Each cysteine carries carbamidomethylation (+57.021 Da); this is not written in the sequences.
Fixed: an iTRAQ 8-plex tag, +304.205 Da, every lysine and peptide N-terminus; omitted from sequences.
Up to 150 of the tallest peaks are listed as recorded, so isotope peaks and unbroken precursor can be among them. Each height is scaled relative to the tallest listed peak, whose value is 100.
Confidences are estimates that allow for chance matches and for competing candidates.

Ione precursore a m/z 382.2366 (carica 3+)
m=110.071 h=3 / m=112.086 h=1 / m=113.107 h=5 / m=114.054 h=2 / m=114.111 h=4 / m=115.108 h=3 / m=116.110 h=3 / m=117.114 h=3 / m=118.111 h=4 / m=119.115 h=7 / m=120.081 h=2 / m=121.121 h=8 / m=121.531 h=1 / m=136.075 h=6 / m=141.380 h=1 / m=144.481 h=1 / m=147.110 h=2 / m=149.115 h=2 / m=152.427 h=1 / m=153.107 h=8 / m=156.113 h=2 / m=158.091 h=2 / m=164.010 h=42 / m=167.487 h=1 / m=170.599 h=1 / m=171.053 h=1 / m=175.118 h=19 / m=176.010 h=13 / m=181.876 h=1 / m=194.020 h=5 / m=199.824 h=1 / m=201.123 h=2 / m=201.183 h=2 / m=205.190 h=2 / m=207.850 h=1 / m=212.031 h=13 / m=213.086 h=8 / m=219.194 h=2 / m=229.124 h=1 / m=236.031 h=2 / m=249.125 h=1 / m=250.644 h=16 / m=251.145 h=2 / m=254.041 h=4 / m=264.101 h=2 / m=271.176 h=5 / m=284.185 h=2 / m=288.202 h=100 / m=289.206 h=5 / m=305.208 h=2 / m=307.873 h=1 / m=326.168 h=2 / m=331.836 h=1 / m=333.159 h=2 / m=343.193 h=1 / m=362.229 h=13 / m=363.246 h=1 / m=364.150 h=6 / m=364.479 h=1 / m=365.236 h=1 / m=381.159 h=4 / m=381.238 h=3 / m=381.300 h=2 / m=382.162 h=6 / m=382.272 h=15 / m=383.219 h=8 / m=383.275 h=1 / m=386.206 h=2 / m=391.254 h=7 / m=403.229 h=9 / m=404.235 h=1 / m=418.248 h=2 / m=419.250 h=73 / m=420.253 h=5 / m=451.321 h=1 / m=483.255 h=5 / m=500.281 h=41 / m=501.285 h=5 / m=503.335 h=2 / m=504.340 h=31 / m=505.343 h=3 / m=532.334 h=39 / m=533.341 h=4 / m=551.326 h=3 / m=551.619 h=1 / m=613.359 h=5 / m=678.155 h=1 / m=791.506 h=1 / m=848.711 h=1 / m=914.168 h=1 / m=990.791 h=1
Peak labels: y2 = 288.20; b2 = 419.25; y4 = 500.28; b3 = 532.33; a3 = 504.34; y1 = 175.12; y4++ = 250.64; b1 = 362.23; y3 = 403.23; internal PD = 213.09; reporter = 121.12; reporter = 119.12; a2 = 391.25; y4-NH3 = 483.26; y5 = 613.36; y2 M+1 = 289.21; b2 M+1 = 420.25; y2-NH3 = 271.18; reporter = 113.11; y4 M+1 = 501.29; reporter = 114.11; reporter = 118.11; b3 M+1 = 533.34; reporter = 116.11; reporter = 117.11; reporter = 115.11; a3 M+1 = 505.34; y1-NH3 = 158.09; y3-NH3 = 386.21; internal LPD = 326.17; y4++ M+1 = 251.15; y3 M+1 = 404.24; R-NH3 immonium = 112.09
What it could be:
  GGILPDIR: 99%
Molecular formula: C44[13C]7H89N14[15N]O14
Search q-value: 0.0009
From protein: Prohibitin (PTTT1_LOCUS23297, A0A8J9S9C4)
Residues: 44-51

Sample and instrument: Species sampled: Phaeodactylum tricornutum. Protein digestion was performed with trypsin. Data acquired on LTQ Orbitrap Velos.